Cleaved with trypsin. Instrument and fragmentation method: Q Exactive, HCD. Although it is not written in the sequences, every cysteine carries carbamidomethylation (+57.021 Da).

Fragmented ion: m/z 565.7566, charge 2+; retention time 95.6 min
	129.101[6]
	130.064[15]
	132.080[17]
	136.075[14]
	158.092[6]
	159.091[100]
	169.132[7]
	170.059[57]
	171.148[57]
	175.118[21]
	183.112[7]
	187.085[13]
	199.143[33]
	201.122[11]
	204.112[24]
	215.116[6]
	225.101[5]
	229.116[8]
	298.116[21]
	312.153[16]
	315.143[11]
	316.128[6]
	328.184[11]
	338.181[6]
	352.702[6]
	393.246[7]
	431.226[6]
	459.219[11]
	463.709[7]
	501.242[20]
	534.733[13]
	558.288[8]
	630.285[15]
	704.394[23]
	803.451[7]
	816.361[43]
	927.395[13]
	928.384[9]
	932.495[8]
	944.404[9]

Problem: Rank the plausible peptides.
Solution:
#1 WQWEYYR: 99%

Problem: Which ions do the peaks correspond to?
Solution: 136.075 immonium Y; 158.092 y1-NH3; 159.091 immonium W; 175.118 y1; 298.116 b2-NH3; 315.143 b2; 316.128 int. WE; 338.181 y2; 463.709 y6-H2O^2; 501.242 y3; 630.285 y4; 816.361 y5; 927.395 y6-NH3

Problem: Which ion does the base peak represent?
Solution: The peak at m/z 159.091 is assigned to immonium W, which represents the immonium ion of tryptophan.

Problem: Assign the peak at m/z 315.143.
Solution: m/z 315.143 is assigned as b2, that is, the first 2 residues (WQ), charge 1+.

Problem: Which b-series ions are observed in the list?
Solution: b2.